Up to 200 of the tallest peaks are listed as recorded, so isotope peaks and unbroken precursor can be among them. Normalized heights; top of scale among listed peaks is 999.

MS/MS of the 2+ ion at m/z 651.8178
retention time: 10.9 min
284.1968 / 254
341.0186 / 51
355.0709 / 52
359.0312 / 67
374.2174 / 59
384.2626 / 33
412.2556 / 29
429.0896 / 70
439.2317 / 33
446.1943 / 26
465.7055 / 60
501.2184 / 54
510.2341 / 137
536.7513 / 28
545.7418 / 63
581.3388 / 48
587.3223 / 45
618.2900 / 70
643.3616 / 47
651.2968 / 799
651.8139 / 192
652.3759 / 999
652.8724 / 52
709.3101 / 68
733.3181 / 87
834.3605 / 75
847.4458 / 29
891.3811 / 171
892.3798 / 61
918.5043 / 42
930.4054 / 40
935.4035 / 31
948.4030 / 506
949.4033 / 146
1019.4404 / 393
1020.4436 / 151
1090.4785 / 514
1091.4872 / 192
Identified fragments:
374.2174  y3 +AQR
618.2900  y5 +ED
733.3181  y6 +D
834.3605  y7 +T
891.3811  y8 +G
446.1943  y8++
948.4030  y9 +G
1019.4404  y10 +A
1090.4785  y11 +A
545.7418  y11++
284.1968  b3 +VLA
412.2556  b5 +AG
501.2184  y10-H2O++
384.2626  a5
651.8139  precursor++
892.3798  y8 isotope
949.4033  y9 isotope
1020.4436  y10 isotope
1091.4872  y11 isotope
Candidates, best first:
#1 VLAAGGTDEDAQR (very strong, 99%)
Formula: C52H87N17O22
Calculated mass: 1301.6212 Da
Explained intensity: 53%
Backbone bonds with an ion: 8 of 12
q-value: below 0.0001
From protein: histidine kinase (todK, Q1CX03)
Taxon: Myxococcus xanthus
Precursor neutral mass: 1301.621 Da
Residues whose order the peaks leave open: V1-L2, E9-D10, A11-R13

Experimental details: This one is from Myxococcus xanthus DK 1622. Sample details: strain: DK1622 background; material: cells. Proteolysis was carried out with trypsin. These are HCD spectra acquired on Orbitrap Exploris 480.